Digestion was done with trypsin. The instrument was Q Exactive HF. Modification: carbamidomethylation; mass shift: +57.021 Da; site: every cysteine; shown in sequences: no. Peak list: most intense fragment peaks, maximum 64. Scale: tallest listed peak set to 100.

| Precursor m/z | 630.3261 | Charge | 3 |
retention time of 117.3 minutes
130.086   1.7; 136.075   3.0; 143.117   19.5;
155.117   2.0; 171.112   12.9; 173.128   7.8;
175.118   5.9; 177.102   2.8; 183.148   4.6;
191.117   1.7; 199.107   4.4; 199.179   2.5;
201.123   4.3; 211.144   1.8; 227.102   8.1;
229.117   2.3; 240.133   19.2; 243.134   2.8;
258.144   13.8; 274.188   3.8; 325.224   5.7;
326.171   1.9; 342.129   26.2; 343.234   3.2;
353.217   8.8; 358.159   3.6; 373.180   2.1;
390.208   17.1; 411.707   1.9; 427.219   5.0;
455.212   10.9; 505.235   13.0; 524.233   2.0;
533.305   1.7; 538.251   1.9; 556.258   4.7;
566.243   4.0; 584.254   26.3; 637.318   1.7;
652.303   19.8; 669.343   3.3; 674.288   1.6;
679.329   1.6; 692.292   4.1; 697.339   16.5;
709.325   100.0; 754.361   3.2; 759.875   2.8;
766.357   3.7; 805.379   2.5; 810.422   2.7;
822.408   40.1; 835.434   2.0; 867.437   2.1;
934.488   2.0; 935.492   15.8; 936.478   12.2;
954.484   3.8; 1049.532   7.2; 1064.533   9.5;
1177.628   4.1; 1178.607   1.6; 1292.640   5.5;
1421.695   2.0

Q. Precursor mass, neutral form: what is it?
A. 1887.956 Da. Working: subtract the proton mass 1.00728 from the m/z, then multiply by 3.

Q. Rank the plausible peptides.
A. GLSIPEDLEIIGFDNTR (99%)

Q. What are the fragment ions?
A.
mz,ion
175.118,y(1)
390.208,y(3)
505.235,y(4)
652.303,y(5)
709.325,y(6)
822.408,y(7)
411.707,y(7)^2
935.492,y(8)
1064.533,y(9)
1177.628,y(10)
1292.640,y(11)
1421.695,y(12)
759.875,y(13)^2
171.112,b(2)
258.144,b(3)
954.484,b(9)
373.180,y(3)-NH3
692.292,y(6)-NH3
805.379,y(7)-NH3
240.133,b(3)-H2O
353.217,b(4)-H2O
143.117,a(2)
173.128,int. LS-CO
183.148,int. IP-CO
199.107,int. PE-CO
201.123,int. LS
211.144,int. IP
227.102,int. PE
229.117,int. DL
243.134,int. LE
342.129,int. PED
358.159,int. EDL
427.219,int. SIPE
455.212,int. IPED
584.254,int. PEDLE
697.339,int. PEDLEI

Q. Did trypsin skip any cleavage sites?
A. No missed cleavages.

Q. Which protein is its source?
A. Catabolite control protein A (BATR1942_12680, A0ABM5M003), residues 263 to 279.